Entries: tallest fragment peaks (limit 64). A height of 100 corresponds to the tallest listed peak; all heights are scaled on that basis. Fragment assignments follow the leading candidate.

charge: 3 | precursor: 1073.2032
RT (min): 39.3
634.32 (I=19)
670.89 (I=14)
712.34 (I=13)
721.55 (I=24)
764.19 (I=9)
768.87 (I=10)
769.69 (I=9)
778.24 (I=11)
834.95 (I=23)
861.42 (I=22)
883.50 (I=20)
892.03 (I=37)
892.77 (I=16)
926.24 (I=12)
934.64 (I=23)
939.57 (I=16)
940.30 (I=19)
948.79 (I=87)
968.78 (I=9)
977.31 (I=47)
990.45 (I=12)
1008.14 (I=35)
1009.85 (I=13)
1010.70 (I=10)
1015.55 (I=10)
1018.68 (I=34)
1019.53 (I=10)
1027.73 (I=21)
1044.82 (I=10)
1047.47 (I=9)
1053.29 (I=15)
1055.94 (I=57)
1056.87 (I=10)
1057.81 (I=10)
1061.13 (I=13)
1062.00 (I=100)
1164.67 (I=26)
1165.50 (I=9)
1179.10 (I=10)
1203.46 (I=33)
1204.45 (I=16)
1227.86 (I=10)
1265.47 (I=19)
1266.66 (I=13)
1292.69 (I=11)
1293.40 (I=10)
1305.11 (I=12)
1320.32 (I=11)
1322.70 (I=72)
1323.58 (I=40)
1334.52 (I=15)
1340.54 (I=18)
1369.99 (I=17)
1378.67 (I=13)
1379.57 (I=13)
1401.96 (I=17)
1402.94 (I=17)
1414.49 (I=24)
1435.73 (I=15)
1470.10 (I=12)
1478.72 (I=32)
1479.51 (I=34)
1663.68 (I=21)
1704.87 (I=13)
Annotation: 634.32 [y6]; 861.42 [y8 +NL]; 990.45 [y9 +E]; 1164.67 [y11 +SS]; 1265.47 [y12 +T]; 1322.70 [y13 +G]; 1435.73 [y14 +L]; 1663.68 [y16 +NN]; 1008.14 [y19 2+ +HTI]; 1401.96 [y25 2+]; 1203.46 [b11]; 1340.54 [b12 +H]; 670.89 [b12 2+]; 721.55 [b13 2+ +T]; 834.95 [b15 2+ +IN]; 892.03 [b16 2+ +N]; 948.79 [b17 2+ +L]; 977.31 [b18 2+ +G]; 1027.73 [b19 2+ +T]; 1179.10 [b22 2+ +SSE]; 1292.69 [b24 2+ +NL]; 1378.67 [b26 2+ +TA]; 1414.49 [b27 2+ +A]; 1478.72 [b28 2+ +E]; 1018.68 [b19-H2O 2+]; 1062.00 [b20-H2O 2+]; 939.57 [y18 2+ or b17-H2O 2+]; 1165.50 [y11 M+1]; 1204.45 [b11 M+1]; 1266.66 [y12 M+1]; 1323.58 [y13 M+1]
Rank 1: SSLGAFQNRLEHTINNLGTSSENLTAAESR
Conf.: secure
Modifications: none; Molecular formula: C133H217N43O50; Error: +3.7 ppm; Matched intensity: 65%; Precursor neutral mass: 3216.588 Da; Residues the ladder does not order: S1-A5, F6-E11, N23-L24, T25-A26, S29-R30

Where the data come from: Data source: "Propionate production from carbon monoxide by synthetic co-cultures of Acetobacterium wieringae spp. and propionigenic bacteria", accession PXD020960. The study's record names Acetobacterium wieringae and Anaerotignum neopropionicum DSM 3847. Recorded for this sample: strain: Acetobacterium wieringae strain JM + Anaerotignum neopropionicum DSM 3847; material: cell pellet; treatment: carbon monoxide with 20 mM acetate; medium: basal medium with 1 mM formate, 0.1 g/L yeast extract, 20 mM acetate, CO/N2/CO2 (50:30:20) headspace; time: day 4; extract: SDS lysate, in-gel trypsin digest; fraction: gel slice 2. For digestion, trypsin was used. Fragmentation was carried out by CID, with LTQ Orbitrap as the instrument. Fragments were measured at unit resolution, so match them within 0.5 m/z.